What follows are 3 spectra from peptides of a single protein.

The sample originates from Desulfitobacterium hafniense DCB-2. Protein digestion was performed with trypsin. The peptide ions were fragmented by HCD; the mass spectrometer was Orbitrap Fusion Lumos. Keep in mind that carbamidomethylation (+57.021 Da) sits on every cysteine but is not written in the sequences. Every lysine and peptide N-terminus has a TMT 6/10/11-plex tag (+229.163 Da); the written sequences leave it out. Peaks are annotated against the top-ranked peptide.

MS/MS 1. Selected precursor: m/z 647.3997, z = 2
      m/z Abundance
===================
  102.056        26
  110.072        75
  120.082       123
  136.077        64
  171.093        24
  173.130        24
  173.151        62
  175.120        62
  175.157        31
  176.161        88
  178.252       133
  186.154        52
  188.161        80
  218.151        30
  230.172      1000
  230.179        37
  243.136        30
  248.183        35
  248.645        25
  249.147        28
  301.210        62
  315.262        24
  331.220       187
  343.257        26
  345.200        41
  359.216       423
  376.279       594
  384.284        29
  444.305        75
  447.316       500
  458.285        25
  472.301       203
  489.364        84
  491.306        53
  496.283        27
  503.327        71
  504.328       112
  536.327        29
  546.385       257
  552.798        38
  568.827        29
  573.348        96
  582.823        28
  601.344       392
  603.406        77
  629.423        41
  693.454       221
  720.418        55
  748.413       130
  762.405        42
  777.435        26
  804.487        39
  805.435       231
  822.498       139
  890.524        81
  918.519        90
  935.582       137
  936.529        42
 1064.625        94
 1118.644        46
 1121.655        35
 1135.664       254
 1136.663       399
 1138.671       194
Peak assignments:
  376.279 y1 +K
  489.364 y2 +L
  546.385 y3 +G
  693.454 y4 +F
  822.498 y5 +E
  935.582 y6 +L
  359.216 b1 +E
  472.301 b2 +L
  601.344 b3 +E
  748.413 b4 +F
  805.435 b5 +G
  918.519 b6 +L
  804.487 y5-H2O
  331.220 a1
  444.305 a2
  573.348 a3
  720.418 a4
  777.435 a5
  890.524 a6
  243.136 int(LE)
  102.056 immonium E
  120.082 immonium F
  230.172 cleaved tag
First choice: ELEFGLK
Probability correct: 99%
Could also be: none

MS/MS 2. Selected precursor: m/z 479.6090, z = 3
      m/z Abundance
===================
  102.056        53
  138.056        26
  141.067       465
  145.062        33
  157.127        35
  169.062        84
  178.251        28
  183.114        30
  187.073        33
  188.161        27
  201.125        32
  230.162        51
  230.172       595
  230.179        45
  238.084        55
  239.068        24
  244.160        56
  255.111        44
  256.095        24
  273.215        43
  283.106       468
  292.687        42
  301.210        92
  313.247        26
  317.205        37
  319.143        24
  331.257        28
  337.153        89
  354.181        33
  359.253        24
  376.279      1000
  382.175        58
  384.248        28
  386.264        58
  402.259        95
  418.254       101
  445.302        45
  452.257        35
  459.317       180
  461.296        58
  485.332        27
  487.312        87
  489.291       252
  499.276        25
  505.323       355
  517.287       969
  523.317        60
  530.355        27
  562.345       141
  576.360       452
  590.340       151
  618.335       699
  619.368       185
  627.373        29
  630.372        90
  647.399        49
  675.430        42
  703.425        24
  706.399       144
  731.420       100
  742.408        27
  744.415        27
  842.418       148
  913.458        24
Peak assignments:
  376.279 y1 +K
  505.323 y2 +E
  562.345 y3 +G
  619.368 y4 +G
  706.399 y5 +S
  317.205 b1 +S
  418.254 b2 +T
  489.291 b3 +A
  618.335 b4 +E
  731.420 b5 +L
  359.253 y1-NH3
  487.312 y2-H2O
  244.160 y2-H2O^2
  461.296 a3
  590.340 a4
  703.425 a5
  102.056 immonium E
  230.172 cleaved tag
First choice: STAELSGGEK
Probability correct: 99%
Could also be: none

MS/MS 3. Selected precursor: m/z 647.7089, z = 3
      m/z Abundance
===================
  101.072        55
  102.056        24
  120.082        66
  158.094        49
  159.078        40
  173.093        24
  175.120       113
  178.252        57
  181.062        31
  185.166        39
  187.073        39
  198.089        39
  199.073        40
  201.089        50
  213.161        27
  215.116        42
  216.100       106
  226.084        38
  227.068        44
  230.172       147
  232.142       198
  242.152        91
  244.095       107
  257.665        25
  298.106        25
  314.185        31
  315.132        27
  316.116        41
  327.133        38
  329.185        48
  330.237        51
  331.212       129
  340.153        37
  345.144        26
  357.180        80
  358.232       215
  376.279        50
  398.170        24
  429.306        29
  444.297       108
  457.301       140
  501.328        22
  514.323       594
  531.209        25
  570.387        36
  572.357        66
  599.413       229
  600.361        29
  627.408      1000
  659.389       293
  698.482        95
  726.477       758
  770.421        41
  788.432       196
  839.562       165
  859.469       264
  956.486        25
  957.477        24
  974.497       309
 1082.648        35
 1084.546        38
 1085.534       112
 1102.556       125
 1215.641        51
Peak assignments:
  175.120 y1 +R
  232.142 y2 +G
  331.212 y3 +V
  444.297 y4 +I
  572.357 y5 +Q
  659.389 y6 +S
  788.432 y7 +E
  859.469 y8 +A
  974.497 y9 +D
  1102.556 y10 +Q
  1215.641 y11 +L
  358.232 b1 +Q
  457.301 b2 +V
  514.323 b3 +G
  627.408 b4 +L
  726.477 b5 +V
  839.562 b6 +L
  1082.648 b8 +QD
  158.094 y1-NH3
  215.116 y2-NH3
  314.185 y3-NH3
  770.421 y7-H2O
  956.486 y9-H2O
  957.477 y9-NH3
  1084.546 y10-H2O
  1085.534 y10-NH3
  330.237 a1
  429.306 a2
  599.413 a4
  698.482 a5
  159.078 int(DA-CO)
  173.093 int(AE-CO)
  185.166 int(LV-CO)
  187.073 int(DA)
  198.089 int(SQ-H2O)
  201.089 int(AE)
  213.161 int(LV)
  216.100 int(SQ)
  242.152 int(LQ)
  244.095 int(QD)
  298.106 int(DAE-H2O)
  315.132 int(QDA)
  316.116 int(DAE)
  327.133 int(ESQ-H2O)
  329.185 int(SQI)
  345.144 int(ESQ)
  357.180 int(LQD)
  101.072 immonium Q
  102.056 immonium E
  230.172 cleaved tag
First choice: QVGLVLQDAESQIVGR
Probability correct: 99%
Could also be: none

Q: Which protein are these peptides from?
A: ABC transporter related (Dhaf_3888, B8FSB6).

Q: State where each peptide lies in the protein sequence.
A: QVGLVLQDAESQIVGR (86-101), STAELSGGEK (141-150), ELEFGLK (414-420).

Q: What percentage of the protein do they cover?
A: Coverage = 33/593 residues = 6%.